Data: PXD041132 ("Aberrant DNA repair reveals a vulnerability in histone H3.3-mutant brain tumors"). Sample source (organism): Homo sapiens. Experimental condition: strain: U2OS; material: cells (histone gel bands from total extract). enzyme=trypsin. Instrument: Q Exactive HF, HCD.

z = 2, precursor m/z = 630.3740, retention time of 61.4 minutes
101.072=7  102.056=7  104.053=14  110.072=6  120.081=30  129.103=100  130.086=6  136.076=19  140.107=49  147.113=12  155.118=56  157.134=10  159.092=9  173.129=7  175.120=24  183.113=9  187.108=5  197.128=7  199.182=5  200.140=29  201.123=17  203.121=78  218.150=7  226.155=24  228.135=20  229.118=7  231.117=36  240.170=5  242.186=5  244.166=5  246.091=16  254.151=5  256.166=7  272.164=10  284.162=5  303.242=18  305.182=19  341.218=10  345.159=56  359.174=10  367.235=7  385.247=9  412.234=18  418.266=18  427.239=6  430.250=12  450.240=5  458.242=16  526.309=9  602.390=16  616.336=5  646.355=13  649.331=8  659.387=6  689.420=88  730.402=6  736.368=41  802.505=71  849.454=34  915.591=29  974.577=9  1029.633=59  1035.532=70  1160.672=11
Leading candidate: VMNLISK[Propionyl]LSAK (prob. 0.90)
Precursor mass error: +1.2 ppm | Share of listed intensity explained: 57% | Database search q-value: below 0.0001
Identified fragments: 147.113 [y1]; 218.150 [y2]; 305.182 [y3]; 418.266 [y4]; 602.390 [y5]; 689.420 [y6]; 802.505 [y7]; 915.591 [y8]; 1029.633 [y9]; 1160.672 [y10]; 231.117 [b2]; 345.159 [b3]; 458.242 [b4]; 129.103 [y1-H2O]; 130.086 [y1-NH3]; 200.140 [y2-H2O]; 201.123 [y2-NH3]; 203.121 [a2]; 430.250 [a4]; 228.135 [NL internal]; 246.091 [MN internal]; 341.218 [NLI internal]; 359.174 [MNL internal]; 367.235 [ISK[Propionyl]-H2O internal]; 385.247 [ISK[Propionyl] internal]; 104.053 [imm M]